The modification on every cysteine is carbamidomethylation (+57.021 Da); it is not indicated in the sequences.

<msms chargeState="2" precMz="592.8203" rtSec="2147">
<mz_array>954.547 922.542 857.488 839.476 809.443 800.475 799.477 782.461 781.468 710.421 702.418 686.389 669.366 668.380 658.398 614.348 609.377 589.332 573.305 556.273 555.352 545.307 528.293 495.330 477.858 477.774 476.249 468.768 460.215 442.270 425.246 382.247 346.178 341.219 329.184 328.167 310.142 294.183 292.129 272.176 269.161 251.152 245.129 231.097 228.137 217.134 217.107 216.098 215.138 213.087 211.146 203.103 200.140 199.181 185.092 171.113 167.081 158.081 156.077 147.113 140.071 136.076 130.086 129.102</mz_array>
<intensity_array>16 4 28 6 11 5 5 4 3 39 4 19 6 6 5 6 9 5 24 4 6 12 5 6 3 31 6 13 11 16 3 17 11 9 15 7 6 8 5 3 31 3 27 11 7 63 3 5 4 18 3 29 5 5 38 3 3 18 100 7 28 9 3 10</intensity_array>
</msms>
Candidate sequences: {"ETPFTNILIH": "99%"}
Chemical formula: C55H85N13O16 | Matched intensity: 70% | Bonds covered: 9 of 9 | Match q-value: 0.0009 | Stretches of unproven order: none
Fragment assignments: 156.077 = y1, 269.161 = y2, 382.247 = y3, 495.330 = y4, 609.377 = y5, 710.421 = y6, 857.488 = y7, 954.547 = y8, 477.774 = y8++, 528.293 = y9++, 231.097 = b2, 251.152 = y2-H2O, 839.476 = y7-H2O, 468.768 = y8-H2O++, 213.087 = b2-H2O, 310.142 = b3-H2O, 203.103 = a2, 200.140 = int. NI-CO, 216.098 = int. TN, 217.134 = int. PF-CO, 228.137 = int. NI, 245.129 = int. PF, 328.167 = int. TPF-H2O, 329.184 = int. TNI, 341.219 = int. NIL, 346.178 = int. TPF, 442.270 = int. TNIL, 476.249 = int. FTNI, 573.305 = int. PFTNI, 686.389 = int. PFTNIL

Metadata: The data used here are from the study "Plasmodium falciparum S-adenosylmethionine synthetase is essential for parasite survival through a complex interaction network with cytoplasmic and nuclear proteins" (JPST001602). Sample conditions: organism: Plasmodium falciparum; strain: NF54; extract: streptavidin pull-down of biotinylated proteins; method: nanoLC-MS/MS Orbitrap Exploris 480 DDA positive mode. The peptides come from proteins digested with trypsin. Ions fragmented via HCD.